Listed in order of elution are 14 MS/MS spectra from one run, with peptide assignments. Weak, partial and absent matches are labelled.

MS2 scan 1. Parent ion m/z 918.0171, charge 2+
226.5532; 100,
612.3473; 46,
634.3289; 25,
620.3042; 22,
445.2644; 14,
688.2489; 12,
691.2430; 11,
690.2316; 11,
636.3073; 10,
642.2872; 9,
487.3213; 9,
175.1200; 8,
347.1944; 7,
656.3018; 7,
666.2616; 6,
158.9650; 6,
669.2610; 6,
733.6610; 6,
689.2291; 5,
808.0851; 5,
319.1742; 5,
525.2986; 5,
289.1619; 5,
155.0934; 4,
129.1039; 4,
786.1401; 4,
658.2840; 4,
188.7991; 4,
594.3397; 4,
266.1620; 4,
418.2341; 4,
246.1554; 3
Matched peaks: no ion series assigned
Peptide: no confident match

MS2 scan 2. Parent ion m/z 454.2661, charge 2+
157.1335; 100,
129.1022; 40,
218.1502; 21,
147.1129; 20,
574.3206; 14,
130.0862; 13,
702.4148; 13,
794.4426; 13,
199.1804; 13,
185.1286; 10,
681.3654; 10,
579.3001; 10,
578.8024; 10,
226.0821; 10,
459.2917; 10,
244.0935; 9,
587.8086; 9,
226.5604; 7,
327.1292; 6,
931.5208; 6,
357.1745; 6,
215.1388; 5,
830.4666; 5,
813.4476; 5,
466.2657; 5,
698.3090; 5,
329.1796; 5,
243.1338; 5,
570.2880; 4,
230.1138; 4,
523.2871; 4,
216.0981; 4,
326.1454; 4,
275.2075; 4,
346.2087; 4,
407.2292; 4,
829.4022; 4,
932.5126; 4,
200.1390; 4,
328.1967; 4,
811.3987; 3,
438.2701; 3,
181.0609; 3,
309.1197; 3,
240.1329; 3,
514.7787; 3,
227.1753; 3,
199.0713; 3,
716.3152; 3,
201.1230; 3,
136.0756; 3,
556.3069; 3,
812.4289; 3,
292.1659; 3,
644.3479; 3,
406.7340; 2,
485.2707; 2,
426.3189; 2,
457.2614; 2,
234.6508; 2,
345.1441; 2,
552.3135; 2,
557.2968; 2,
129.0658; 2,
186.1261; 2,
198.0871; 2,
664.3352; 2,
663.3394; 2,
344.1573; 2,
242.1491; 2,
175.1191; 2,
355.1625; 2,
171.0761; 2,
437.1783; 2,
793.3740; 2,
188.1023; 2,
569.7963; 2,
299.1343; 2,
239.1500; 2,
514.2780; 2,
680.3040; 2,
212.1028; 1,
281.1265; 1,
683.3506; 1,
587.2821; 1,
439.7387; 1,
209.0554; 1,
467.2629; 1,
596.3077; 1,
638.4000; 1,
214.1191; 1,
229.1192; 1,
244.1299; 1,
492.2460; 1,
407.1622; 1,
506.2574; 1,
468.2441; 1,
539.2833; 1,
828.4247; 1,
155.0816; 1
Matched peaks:
  147.1129 y1 +K
  275.2075 y2 +K
  438.2701 y3 +Y
  552.3135 y4 +N
  794.4426 y6 +LE
  227.1753 b2 +IL
  129.1022 y1-H2O
  130.0862 y1-NH3
  663.3394 y5-H2O
  664.3352 y5-NH3
  199.1804 a2
  136.0756 immonium Y
Peptide: ILENYKK (0.90)
Modified residues: none
Formula: C42H70N10O12
Bond coverage: 6 of 6
Order taken from the database: none
Apparently also in the isolation window: AIENTQKDLQAK [z=3] - b2 185.1286, y2 218.1502, y3 346.2087, y4 459.2917, y5 574.3206, y6 702.4148, y7 830.4666, y8 931.5208

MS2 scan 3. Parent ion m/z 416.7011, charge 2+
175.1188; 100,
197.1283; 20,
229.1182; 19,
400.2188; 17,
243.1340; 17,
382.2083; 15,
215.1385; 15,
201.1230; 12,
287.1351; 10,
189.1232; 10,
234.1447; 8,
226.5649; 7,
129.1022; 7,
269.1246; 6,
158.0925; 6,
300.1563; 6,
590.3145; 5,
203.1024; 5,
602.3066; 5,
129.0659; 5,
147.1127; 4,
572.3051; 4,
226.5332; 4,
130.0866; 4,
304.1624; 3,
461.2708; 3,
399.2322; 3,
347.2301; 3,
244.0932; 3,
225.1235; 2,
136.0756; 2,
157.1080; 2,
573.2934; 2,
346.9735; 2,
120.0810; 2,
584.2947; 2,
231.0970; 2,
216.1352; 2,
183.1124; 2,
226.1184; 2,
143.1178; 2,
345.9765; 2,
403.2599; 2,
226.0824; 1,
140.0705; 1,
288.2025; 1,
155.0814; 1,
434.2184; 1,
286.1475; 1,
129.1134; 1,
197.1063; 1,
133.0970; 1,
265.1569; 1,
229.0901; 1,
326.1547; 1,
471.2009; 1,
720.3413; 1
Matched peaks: no ion series assigned
Peptide: unassigned

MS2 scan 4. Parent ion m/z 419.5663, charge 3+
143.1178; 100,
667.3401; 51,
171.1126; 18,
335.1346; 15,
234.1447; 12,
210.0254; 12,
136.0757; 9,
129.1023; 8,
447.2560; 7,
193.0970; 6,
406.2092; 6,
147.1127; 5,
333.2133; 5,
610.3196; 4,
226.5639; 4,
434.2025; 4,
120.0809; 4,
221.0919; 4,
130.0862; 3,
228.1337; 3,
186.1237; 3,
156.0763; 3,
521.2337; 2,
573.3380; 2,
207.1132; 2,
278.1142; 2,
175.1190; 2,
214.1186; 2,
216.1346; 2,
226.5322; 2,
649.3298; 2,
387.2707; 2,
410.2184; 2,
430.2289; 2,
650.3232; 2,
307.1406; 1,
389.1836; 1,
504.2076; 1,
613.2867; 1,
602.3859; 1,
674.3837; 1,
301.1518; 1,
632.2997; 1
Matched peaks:
  175.1190 y1 +R
  387.2707 y3 +VI
  573.3380 y5 +GE
  674.3837 y6 +T
  667.3401 b6-NH3
Peptide: IKDPETGEVIR (0.50); alternatively something else (0.50)

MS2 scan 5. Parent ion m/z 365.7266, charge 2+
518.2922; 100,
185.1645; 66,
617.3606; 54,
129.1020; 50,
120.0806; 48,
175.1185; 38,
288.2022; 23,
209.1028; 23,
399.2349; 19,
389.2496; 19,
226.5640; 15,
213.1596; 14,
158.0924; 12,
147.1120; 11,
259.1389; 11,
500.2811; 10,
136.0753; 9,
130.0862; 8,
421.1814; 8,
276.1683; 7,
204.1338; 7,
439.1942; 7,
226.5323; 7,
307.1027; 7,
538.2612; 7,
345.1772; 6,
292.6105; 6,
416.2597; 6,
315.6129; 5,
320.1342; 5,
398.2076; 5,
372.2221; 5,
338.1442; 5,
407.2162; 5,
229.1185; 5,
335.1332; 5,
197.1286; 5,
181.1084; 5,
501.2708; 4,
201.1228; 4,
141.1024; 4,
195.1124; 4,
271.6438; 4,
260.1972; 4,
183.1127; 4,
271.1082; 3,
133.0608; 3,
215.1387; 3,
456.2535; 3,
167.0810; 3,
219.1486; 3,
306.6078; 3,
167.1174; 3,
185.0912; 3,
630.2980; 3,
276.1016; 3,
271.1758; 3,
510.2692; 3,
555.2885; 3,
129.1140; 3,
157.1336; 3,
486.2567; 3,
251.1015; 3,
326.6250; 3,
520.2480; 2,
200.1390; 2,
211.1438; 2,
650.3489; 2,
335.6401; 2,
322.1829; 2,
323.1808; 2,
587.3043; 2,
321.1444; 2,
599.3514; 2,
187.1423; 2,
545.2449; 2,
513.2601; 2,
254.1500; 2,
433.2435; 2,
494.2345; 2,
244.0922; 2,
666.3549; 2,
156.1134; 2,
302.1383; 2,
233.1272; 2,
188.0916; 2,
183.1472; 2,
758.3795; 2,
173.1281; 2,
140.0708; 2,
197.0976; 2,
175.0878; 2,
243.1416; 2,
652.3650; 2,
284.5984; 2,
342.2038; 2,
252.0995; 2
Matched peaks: no ion series assigned
Peptide: unknown

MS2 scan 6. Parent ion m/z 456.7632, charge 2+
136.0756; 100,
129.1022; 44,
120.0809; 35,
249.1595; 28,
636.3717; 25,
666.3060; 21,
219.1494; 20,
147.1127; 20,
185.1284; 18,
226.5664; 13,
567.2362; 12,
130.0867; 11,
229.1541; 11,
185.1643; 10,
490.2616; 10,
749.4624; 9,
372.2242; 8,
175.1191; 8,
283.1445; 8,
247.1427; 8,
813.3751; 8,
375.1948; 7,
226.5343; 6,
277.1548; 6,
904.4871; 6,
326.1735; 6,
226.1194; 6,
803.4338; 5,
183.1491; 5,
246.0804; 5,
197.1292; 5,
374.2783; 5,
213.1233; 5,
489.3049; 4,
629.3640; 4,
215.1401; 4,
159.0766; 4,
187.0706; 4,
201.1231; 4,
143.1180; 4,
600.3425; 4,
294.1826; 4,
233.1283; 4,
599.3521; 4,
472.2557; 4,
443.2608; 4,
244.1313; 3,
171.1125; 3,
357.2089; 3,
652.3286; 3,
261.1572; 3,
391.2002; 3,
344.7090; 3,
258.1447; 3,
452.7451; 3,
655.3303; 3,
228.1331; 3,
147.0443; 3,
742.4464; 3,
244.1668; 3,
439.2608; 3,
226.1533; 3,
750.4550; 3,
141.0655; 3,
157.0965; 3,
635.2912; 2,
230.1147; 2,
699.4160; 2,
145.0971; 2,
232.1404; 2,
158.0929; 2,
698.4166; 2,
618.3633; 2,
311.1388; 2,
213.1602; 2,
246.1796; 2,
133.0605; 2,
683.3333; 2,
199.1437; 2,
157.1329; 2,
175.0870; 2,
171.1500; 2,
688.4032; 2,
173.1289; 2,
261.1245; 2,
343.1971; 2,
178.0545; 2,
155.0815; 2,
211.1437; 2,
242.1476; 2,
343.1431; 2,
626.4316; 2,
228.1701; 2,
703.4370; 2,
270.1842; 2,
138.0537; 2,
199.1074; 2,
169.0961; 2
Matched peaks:
  147.1127 y1 +K
  246.1796 y2 +V
  374.2783 y3 +K
  489.3049 y4 +D
  636.3717 y5 +F
  749.4624 y6 +L
  277.1548 b2 +YL
  129.1022 y1-H2O
  130.0867 y1-NH3
  228.1701 y2-H2O
  229.1541 y2-NH3
  618.3633 y5-H2O
  375.1948 b6-NH3++
  249.1595 a2
  343.1971 DKV internal
  391.2002 FDK internal
  120.0809 immonium F
  136.0756 immonium Y
Peptide: YLFDKVK (0.95)
Modified residues: none
Formula: C45H69N9O11
Bond coverage: 6 of 6
Order taken from the database: none

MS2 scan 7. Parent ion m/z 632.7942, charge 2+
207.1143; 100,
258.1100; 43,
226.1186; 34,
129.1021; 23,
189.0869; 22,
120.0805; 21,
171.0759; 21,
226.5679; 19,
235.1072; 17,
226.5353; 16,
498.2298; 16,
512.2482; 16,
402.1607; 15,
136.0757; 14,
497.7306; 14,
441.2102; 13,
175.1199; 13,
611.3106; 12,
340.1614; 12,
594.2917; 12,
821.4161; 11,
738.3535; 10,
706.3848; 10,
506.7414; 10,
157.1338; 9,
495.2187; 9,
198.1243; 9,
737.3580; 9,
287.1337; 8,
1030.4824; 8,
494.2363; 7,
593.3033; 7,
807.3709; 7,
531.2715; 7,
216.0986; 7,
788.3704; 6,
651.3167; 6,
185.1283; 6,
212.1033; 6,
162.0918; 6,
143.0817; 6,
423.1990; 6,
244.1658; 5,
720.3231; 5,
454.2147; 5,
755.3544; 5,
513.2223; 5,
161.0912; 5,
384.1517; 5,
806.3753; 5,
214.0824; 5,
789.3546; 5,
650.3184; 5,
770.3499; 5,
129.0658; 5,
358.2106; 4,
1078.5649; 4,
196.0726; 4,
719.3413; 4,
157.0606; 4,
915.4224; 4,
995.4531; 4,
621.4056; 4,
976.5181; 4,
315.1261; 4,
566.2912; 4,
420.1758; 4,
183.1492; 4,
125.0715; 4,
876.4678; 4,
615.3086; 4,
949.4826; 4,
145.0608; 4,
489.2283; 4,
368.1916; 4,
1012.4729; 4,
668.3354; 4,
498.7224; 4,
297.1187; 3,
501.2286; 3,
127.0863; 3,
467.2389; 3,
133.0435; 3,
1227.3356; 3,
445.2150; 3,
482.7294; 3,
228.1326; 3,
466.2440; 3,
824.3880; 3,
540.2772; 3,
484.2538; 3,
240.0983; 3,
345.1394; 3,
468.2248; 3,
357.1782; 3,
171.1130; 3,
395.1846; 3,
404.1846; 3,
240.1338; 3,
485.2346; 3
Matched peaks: no ion series assigned
Peptide: unidentified

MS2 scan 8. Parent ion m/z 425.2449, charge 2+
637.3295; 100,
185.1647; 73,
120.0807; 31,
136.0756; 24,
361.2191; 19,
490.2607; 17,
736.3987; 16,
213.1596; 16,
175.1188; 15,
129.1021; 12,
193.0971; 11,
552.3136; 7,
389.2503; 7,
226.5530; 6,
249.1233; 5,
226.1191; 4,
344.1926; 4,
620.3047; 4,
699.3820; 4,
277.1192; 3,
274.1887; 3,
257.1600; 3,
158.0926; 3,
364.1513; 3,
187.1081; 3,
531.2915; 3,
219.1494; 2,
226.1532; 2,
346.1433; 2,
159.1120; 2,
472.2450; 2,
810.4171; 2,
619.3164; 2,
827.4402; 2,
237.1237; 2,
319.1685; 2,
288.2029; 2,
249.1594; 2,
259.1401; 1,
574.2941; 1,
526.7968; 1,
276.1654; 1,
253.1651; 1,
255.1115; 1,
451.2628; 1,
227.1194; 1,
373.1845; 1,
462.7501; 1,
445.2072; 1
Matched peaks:
  175.1188 y1 +R
  274.1887 y2 +V
  361.2191 y3 +S
  490.2607 y4 +E
  637.3295 y5 +F
  319.1685 y5++
  736.3987 y6 +V
  213.1596 b2 +LV
  158.0926 y1-NH3
  257.1600 y2-NH3
  344.1926 y3-NH3
  237.1237 y4-NH3++
  619.3164 y5-H2O
  620.3047 y5-NH3
  185.1647 a2
  159.1120 SV-CO internal
  187.1081 SV internal
  249.1233 FE-CO internal
  277.1192 FE internal
  364.1513 FES internal
  120.0807 immonium F
Peptide: LVFESVR (0.95)
Modified residues: none
Formula: C39H64N10O11
Bond coverage: 6 of 6
Order taken from the database: none

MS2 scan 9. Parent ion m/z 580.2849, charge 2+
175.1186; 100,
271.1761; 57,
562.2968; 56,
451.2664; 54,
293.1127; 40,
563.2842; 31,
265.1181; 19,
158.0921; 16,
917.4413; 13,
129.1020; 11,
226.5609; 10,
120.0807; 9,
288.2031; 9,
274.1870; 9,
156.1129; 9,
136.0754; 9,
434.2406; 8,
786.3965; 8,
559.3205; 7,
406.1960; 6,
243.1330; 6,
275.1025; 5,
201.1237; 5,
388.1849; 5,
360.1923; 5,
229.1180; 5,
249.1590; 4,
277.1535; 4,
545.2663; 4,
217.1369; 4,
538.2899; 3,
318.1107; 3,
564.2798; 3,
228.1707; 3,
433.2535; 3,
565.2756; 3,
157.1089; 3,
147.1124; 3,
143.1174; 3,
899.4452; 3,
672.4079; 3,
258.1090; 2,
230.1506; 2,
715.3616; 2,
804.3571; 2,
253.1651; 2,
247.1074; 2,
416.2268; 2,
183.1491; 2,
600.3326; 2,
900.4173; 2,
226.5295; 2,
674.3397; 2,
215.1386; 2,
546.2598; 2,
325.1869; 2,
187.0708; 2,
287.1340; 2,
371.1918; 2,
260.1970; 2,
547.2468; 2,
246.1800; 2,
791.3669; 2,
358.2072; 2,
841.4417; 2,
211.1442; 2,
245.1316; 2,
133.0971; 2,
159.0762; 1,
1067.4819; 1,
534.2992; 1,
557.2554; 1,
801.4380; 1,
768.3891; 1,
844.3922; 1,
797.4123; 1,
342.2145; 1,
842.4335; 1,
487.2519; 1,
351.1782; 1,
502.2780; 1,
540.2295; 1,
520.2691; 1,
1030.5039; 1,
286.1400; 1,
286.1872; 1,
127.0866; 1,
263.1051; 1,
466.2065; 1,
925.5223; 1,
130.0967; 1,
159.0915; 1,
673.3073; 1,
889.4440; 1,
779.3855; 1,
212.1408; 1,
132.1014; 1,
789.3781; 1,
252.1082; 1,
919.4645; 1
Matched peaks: no ion series assigned
Peptide: none found

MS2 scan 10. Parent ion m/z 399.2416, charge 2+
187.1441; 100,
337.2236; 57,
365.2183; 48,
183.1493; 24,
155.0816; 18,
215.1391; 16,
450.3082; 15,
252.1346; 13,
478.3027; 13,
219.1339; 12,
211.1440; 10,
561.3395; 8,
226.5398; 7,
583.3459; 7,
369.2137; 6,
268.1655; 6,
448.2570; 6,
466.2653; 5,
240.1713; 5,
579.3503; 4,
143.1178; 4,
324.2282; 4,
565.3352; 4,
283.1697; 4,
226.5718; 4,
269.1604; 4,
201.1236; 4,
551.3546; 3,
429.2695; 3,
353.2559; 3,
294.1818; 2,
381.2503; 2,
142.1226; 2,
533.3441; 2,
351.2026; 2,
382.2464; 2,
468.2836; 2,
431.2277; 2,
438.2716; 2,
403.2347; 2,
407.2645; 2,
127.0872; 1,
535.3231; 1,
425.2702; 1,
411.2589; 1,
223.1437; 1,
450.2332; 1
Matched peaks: no ion series assigned
Peptide: unidentified

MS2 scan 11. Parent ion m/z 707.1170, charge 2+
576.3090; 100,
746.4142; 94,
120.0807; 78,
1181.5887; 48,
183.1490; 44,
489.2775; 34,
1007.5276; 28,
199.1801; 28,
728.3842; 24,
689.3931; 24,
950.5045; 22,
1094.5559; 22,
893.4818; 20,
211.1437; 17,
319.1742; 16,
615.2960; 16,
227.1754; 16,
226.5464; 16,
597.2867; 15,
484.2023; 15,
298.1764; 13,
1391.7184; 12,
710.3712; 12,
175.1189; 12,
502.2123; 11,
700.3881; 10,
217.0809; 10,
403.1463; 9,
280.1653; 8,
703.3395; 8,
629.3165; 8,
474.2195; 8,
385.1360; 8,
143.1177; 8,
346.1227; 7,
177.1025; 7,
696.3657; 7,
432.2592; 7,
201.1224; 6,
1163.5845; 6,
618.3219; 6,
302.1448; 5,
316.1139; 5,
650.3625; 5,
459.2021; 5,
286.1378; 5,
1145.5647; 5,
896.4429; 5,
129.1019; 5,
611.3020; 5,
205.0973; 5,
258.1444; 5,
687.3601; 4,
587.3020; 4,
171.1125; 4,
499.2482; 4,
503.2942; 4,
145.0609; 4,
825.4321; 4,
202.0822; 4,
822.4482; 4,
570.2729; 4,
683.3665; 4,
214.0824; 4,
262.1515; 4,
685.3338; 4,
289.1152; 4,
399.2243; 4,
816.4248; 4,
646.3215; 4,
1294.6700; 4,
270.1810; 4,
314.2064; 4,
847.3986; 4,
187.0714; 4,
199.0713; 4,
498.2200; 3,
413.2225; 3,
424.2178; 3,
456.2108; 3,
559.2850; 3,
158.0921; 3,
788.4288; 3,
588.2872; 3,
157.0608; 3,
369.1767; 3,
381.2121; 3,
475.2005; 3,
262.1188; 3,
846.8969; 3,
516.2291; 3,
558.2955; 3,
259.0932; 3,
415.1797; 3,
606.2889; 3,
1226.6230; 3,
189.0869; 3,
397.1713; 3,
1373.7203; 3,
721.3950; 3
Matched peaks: no ion series assigned
Peptide: none found

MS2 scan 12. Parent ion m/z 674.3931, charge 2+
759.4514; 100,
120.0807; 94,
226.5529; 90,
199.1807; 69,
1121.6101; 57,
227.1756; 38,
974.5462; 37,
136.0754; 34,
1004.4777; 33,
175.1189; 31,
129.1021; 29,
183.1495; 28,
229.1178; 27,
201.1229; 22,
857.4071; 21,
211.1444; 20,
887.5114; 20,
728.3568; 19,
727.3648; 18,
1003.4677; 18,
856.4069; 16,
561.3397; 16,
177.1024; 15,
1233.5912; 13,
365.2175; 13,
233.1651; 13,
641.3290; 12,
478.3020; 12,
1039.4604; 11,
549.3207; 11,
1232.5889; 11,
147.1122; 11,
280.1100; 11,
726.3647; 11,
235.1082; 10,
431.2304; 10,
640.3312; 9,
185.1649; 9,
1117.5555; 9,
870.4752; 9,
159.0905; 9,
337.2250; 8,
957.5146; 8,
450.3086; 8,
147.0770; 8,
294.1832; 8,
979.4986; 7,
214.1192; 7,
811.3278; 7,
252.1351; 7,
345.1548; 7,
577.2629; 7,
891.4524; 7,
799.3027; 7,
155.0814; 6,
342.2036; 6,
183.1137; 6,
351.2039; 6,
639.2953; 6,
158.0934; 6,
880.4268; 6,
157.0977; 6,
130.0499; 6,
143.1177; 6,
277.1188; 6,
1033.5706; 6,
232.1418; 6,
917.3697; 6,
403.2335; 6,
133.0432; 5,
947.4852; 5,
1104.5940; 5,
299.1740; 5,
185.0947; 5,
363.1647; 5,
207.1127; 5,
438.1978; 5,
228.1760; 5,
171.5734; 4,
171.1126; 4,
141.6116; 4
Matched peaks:
  175.1189 y1 +R
  759.4514 y6
  887.5114 y7 +Q
  974.5462 y8 +S
  1121.6101 y9 +F
  227.1756 b2 +LI
  158.0934 y1-NH3
  957.5146 y8-NH3
  1104.5940 y9-NH3
  199.1807 a2
  345.1548 FSQ-H2O internal
  363.1647 FSQ internal
  120.0807 immonium F
Peptide: LIFSQPINFIR (0.98)
Modified residues: none
Formula: C65H102N16O15
Bond coverage: 5 of 10
Order taken from the database: P6-I10

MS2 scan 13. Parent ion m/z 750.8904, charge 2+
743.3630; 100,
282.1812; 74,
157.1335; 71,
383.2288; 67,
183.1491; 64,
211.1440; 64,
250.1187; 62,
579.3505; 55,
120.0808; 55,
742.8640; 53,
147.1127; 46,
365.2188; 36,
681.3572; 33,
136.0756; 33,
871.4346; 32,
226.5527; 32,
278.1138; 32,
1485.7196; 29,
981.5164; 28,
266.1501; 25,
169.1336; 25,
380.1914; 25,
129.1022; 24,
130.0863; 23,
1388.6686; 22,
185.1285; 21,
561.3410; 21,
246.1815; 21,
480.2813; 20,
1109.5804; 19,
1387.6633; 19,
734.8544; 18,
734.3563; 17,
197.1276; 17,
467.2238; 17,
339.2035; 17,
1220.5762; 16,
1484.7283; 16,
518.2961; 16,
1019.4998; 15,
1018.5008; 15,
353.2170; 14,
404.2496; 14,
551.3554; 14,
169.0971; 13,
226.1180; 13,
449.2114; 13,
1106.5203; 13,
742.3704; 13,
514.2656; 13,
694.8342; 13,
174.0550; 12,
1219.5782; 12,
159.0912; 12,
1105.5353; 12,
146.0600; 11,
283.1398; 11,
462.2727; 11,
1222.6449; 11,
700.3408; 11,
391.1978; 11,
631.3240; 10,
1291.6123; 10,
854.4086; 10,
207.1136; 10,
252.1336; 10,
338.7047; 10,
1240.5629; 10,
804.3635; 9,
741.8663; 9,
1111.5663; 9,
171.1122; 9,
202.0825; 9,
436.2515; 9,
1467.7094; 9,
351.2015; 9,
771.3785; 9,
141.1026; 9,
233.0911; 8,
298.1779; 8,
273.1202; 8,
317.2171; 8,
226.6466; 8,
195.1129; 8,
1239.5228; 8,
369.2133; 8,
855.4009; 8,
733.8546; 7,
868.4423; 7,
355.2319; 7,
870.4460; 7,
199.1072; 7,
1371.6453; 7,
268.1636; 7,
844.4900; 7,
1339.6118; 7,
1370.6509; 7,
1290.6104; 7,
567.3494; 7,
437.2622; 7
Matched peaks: no ion series assigned
Peptide: no peptide assigned

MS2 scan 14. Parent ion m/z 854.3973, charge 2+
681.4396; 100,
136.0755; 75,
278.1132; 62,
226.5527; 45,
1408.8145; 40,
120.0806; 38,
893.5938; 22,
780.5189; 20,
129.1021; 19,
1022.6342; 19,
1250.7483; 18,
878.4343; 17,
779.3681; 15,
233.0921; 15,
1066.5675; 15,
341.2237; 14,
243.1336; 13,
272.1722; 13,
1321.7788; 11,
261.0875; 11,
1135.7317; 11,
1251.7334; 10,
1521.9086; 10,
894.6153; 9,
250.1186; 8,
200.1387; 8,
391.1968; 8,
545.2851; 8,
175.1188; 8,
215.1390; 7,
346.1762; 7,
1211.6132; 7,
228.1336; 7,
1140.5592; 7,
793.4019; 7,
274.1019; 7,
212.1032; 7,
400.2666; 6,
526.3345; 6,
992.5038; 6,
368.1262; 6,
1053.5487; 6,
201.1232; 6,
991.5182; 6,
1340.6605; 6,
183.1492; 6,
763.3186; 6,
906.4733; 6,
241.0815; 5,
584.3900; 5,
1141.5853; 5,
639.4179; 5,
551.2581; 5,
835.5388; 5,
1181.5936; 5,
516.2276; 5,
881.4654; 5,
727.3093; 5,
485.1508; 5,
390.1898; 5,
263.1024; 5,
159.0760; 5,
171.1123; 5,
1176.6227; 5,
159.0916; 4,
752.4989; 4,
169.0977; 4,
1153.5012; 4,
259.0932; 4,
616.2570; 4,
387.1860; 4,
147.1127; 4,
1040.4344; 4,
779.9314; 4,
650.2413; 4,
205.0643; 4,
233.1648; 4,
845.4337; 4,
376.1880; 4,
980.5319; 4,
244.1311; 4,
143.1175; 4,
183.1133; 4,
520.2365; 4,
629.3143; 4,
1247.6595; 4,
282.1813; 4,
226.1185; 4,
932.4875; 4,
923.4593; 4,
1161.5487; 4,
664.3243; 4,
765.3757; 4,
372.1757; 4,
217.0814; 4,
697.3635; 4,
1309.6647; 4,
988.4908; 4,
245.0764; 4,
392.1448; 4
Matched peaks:
  175.1188 y1 +R
  545.2851 y4 +PWS
  793.4019 y6 +TF
  906.4733 y7 +L
  1053.5487 y8 +F
  1211.6132 y10 +AS
  1340.6605 y11 +E
  205.0643 b2 +M(ox)G
  368.1262 b3 +Y
  120.0806 immonium F
  136.0755 immonium Y
  159.0916 immonium W
Peptide: M(ox)GYEASFLTFPWSR (0.65); alternatively something else (0.35)
Apparently also in the isolation window: YNIEEEDFISADLELVPALKPR [z=3] - y2 272.1722, b2 278.1132, b3 391.1968, y3 400.2666, b4 520.2365, y5 584.3900, y6 681.4396, y8 893.5938, y9 1022.6342, b9 1153.5012, y11 1250.7483, y12 1321.7788, y13 1408.8145

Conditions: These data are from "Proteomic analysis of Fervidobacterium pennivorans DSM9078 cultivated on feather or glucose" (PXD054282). Sample species: Fervidobacterium pennivorans DSM 9078. Conditions of this sample: strain: DSM 9078; genome: CP003260. Proteolysis was carried out with trypsin. Data were collected on Orbitrap Exploris 480.